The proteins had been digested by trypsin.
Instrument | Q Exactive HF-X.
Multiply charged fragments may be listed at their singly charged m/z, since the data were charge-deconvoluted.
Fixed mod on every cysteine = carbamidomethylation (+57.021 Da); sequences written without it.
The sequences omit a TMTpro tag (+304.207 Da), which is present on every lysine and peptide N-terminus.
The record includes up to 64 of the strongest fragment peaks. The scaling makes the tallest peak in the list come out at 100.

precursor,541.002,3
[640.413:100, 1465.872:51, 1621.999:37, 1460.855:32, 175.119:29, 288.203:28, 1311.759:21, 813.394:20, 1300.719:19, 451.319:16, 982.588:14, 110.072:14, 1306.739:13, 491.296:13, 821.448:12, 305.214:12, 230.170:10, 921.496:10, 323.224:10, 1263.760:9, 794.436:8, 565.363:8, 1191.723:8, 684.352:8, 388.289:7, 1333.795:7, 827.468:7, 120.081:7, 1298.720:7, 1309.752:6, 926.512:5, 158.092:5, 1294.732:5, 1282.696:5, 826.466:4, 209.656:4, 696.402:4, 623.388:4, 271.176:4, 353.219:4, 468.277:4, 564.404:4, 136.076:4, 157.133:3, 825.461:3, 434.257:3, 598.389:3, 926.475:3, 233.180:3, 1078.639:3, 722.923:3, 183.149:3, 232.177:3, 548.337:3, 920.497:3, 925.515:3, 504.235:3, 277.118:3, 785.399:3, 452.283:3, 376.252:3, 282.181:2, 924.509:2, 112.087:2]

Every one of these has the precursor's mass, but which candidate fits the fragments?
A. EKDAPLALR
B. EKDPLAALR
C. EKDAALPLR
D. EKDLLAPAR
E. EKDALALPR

Answer: B (EKDPLAALR).

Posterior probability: 0.99
Peak labels: 112.087: imm R-NH3 | 158.092: y1-NH3 | 175.119: y1 | 271.176: y2-NH3 | 282.181: internal PLA | 288.203: y2 | 305.214: cleaved tag | 353.219: internal PLAA | 434.257: b1 | 491.296: b3(2+) | 623.388: y6-NH3 | 640.413: y6 | 1078.639: b4 | 1191.723: b5 | 1333.795: b7